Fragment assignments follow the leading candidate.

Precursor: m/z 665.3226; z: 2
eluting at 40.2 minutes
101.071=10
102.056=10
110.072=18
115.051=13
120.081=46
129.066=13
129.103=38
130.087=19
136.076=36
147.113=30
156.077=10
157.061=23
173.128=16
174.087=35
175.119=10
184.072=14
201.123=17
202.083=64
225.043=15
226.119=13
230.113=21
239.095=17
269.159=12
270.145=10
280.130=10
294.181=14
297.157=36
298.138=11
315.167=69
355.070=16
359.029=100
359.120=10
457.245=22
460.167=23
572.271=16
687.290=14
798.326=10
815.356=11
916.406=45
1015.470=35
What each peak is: y1 +K 147.113 | y2 +F 294.181 | y3 +Y 457.245 | y4 +D 572.271 | y6 +QD 815.356 | y7 +T 916.406 | y8 +V 1015.470 | b2 +NS 202.083 | b3 +L 315.167 | y1-H2O 129.103 | y1-NH3 130.087 | y6-NH3 798.326 | b2-H2O 184.072 | b3-H2O 297.157 | b3-NH3 298.138 | a2 174.087 | internal SL-CO 173.128 | internal SL 201.123 | internal TQ 230.113 | internal QDD 359.120 | internal TQDD 460.167 | Q immonium 101.071 | F immonium 120.081 | Y immonium 136.076
Likeliest peptide: NSLVTQDDYFK, confident
PTMs: none
Molecular formula: C59H88N14O21
Precursor error: +4.4 ppm
Cleavages seen: 8 of 10
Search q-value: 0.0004
Protein: Deleted in azoospermia-like (Dazl, Q64368)
Location: 268-278
Protein's organism: Mus musculus
Residues whose order the peaks leave open: N1-S2, Q6-D7

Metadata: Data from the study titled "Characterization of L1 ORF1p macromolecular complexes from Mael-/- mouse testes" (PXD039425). Material from Mus musculus was analysed. Experimental condition: strain: C57BL/6; material: testis extract; genotype: Mael knockout; time: 3 months of age; treatment: anti-ORF1p immunoprecipitation; extract: 300 mM KCl wash; rnase treatment: none. Cleavage enzyme: trypsin. The fragmentation method was HCD, and the measurements were made on Q Exactive.